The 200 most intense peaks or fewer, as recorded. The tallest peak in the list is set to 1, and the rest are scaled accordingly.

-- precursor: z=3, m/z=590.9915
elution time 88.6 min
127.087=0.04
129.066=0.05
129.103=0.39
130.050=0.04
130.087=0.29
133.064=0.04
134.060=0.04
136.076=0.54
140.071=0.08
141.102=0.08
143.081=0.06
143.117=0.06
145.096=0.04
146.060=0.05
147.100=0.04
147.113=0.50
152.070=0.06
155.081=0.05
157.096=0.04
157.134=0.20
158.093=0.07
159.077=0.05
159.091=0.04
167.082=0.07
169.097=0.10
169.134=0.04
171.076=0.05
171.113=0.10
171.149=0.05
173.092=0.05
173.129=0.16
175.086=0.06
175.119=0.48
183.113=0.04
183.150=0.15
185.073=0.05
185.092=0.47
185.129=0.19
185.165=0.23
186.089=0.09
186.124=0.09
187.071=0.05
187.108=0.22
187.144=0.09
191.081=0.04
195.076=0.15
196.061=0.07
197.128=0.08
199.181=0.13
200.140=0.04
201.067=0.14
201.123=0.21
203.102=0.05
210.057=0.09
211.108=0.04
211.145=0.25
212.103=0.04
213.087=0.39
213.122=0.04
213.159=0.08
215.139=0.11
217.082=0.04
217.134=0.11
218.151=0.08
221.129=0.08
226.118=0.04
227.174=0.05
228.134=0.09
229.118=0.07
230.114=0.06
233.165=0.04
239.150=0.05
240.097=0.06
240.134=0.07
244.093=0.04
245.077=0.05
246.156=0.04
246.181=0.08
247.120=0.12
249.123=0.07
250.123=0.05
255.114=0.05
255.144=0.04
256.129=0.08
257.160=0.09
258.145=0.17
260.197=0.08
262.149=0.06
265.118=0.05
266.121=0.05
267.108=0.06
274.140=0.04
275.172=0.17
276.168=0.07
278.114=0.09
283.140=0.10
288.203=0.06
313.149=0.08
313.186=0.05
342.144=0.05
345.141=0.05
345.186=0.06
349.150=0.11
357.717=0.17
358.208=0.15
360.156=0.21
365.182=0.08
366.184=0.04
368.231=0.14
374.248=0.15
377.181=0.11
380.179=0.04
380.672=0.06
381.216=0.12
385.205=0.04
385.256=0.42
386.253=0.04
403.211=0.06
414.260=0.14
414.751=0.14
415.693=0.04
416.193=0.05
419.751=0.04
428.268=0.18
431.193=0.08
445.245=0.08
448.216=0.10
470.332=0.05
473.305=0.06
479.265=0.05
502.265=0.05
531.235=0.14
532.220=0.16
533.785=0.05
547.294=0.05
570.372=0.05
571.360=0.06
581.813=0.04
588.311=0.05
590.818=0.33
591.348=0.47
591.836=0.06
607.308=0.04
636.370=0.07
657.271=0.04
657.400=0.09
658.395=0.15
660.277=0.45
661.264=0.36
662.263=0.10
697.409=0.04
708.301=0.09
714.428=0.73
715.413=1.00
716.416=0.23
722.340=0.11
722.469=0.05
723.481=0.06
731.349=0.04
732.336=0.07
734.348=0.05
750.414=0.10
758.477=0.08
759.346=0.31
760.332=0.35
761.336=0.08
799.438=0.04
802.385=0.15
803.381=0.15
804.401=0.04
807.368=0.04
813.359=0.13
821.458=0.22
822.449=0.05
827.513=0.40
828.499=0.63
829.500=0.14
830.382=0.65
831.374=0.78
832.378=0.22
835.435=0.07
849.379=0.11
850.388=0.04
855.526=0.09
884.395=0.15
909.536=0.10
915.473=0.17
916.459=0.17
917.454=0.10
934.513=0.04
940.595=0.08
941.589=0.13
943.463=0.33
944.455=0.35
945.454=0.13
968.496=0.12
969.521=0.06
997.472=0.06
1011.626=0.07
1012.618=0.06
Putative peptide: RVC(+57.02)DEVAIIGSK(+58.01)PLR [0.75]
Fragment matches: 158.093 y1-NH3; 175.119 y1; 239.150 b2-NH3; 240.134 internal-IGS-H2O; 258.145 internal-IGS; 266.121 b4²⁺; 288.203 y2; 358.208 y6²⁺; 368.231 y3-NH3; 380.179 b6²⁺; 385.256 y3; 414.751 y7²⁺; 415.693 b7²⁺; 531.235 b4; 571.360 y4; 658.395 y5; 660.277 b5; 715.413 y6; 716.416 y6 iso1; 731.349 a6; 759.346 b6; 802.385 a7; 813.359 b7-NH3; 828.499 y7; 829.500 y7 iso1; 830.382 b7; 915.473 a8; 943.463 b8

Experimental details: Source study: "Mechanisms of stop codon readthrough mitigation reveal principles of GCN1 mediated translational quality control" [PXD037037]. Organisms in this study: Caenorhabditis elegans and Homo sapiens. Proteolytic enzyme: trypsin. Instrument used: Q Exactive HF. Fragmentation used: HCD.